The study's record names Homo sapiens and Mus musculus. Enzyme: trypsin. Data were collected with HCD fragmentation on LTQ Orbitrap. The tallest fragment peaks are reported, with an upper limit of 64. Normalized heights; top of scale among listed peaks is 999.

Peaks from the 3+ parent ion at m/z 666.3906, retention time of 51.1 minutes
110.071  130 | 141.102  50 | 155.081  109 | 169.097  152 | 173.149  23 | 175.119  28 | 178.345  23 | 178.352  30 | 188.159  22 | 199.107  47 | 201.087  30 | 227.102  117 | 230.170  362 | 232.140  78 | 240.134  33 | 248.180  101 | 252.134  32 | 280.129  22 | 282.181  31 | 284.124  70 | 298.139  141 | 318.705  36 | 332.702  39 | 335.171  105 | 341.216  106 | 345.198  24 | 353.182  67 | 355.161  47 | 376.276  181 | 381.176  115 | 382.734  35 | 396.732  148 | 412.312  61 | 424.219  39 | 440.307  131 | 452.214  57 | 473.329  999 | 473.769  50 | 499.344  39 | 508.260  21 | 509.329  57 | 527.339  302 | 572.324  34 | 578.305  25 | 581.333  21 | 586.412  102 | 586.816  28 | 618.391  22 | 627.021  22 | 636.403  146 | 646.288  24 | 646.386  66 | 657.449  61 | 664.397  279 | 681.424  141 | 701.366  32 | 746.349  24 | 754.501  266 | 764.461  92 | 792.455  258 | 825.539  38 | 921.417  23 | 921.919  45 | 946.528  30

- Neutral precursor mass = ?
  From (m/z − 1.00728) × 3 we get 1996.150 Da.

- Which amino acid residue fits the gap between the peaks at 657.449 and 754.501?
  Delta = 97.052; match: proline (P) (residue mass 97.053).

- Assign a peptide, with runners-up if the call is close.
  (+229.16)-PLSHQPGPEAPALPK(+229.16), 99%

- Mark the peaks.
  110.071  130 immonium H | 141.102  50 internal-AP-CO | 155.081  109 internal-PG | 169.097  152 internal-AP | 173.149  23 ? | 175.119  28 ? | 178.345  23 ? | 178.352  30 ? | 188.159  22 ? | 199.107  47 internal-PE-CO | 201.087  30 internal-EA | 227.102  117 internal-PE | 230.170  362 cleaved tag | 232.140  78 ? | 240.134  33 internal-APA | 248.180  101 ? | 252.134  32 internal-PGP | 280.129  22 internal-PEA-H2O | 282.181  31 internal-PAL | 284.124  70 internal-GPE | 298.139  141 internal-PEA | 318.705  36 ? | 332.702  39 b4++ | 335.171  105 ? | 341.216  106 ? | 345.198  24 ? | 353.182  67 ? | 355.161  47 internal-GPEA | 376.276  181 y1 | 381.176  115 internal-PGPE | 382.734  35 ? | 396.732  148 b5++ | 412.312  61 a2 | 424.219  39 ? | 440.307  131 b2 | 452.214  57 internal-PGPEA | 473.329  999 y2 | 473.769  50 b7++ | 499.344  39 a3 | 508.260  21 ? | 509.329  57 b3-H2O | 527.339  302 b3 | 572.324  34 ? | 578.305  25 b9-NH3++ | 581.333  21 ? | 586.412  102 y3 | 586.816  28 b9++ | 618.391  22 ? | 627.021  22 ? | 636.403  146 a4 | 646.288  24 ? | 646.386  66 b4-H2O | 657.449  61 y4 | 664.397  279 b4 | 681.424  141 ? | 701.366  32 ? | 746.349  24 ? | 754.501  266 y5 | 764.461  92 a5 | 792.455  258 b5 | 825.539  38 y6 | 921.417  23 ? | 921.919  45 ? | 946.528  30 b7

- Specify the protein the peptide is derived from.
  Valine--tRNA ligase (VARS1, P26640, Homo sapiens), residues 215 to 229.

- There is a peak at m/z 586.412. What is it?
  m/z 586.412 represents y3, namely the last 3 residues (LPK), charge 1+.

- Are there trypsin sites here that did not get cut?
  Count: 0.